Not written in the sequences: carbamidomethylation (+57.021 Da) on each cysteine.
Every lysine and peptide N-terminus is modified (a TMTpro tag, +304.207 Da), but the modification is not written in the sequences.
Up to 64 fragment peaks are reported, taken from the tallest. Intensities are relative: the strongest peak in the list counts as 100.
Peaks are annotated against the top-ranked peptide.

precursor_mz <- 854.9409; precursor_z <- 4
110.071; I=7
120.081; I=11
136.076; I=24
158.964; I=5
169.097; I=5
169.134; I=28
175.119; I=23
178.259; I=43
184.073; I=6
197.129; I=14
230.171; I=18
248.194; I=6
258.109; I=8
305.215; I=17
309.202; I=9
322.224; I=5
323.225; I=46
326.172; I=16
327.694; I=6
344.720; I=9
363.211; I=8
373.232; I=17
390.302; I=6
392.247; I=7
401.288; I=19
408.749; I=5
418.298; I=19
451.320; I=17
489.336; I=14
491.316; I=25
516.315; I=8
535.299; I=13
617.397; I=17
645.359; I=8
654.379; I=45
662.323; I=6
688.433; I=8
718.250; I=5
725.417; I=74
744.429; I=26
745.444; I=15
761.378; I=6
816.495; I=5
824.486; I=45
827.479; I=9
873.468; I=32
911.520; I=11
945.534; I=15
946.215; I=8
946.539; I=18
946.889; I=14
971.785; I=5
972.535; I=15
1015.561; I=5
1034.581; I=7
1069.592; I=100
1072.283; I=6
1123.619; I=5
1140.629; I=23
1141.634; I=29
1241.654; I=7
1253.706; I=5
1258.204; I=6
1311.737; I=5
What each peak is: {"imm(Y)": 136.076, "internal AP": 169.097, "internal PV-CO": 169.134, "y1": 175.119, "internal PV": 197.129, "tag ion": 305.215, "internal PVE": 326.172, "b1": 392.247, "y3": 401.288, "b2": 491.316, "y4": 516.315, "y9 2+": 535.299, "y5": 645.359, "b3": 654.379, "b4": 725.417, "y6": 744.429, "b5": 824.486, "y7": 873.468, "b6": 911.520, "y8": 972.535, "y9": 1069.592, "y10": 1140.629, "y10 M+1": 1141.634, "y11": 1253.706}
Top hit: SVYAVSSNQNTTYNGTDGLAPVEVEDLLR
Confidence in the match: 90%
Formula: C141[13C]7H235N37[15N]2O53; Theoretical neutral mass: 3415.7068 Da; Matched intensity: 58%; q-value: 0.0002; Organism: Mus musculus; Observed mass: 3415.734 Da

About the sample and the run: This sample is of Mus musculus origin. Protease: trypsin. Peptides were fragmented with HCD and the spectra were recorded on Orbitrap Fusion Lumos.